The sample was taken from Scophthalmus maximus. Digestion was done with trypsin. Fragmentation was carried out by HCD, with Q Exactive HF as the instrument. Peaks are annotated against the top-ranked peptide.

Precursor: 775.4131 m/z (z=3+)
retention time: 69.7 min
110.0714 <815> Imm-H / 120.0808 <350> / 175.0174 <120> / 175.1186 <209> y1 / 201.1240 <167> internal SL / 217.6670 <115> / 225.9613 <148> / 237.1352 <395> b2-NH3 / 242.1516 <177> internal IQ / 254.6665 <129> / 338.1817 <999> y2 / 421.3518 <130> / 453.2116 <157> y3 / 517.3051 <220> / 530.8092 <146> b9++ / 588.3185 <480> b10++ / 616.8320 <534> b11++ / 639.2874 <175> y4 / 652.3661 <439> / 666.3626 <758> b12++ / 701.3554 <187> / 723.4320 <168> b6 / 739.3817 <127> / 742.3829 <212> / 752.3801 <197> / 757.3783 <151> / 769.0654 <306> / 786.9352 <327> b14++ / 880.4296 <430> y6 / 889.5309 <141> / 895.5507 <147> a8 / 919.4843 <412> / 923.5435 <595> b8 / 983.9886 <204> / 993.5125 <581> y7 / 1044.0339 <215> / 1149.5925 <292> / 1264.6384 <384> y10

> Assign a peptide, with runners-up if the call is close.
RPWVLASLHN(+0.98)GVIQLWDYR
Est. probability: 0.99
Could also be: n/a

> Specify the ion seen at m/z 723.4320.
mz=723.4320; ion=b6; description=the first 6 residues (RPWVLA), charge 1+

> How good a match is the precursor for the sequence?
Theoretical m/z = 775.4148, thus error = -2.2 ppm.

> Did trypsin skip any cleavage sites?
No missed sites.

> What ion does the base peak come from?
m/z 338.1817: y2, the last 2 residues (YR), charge 1+.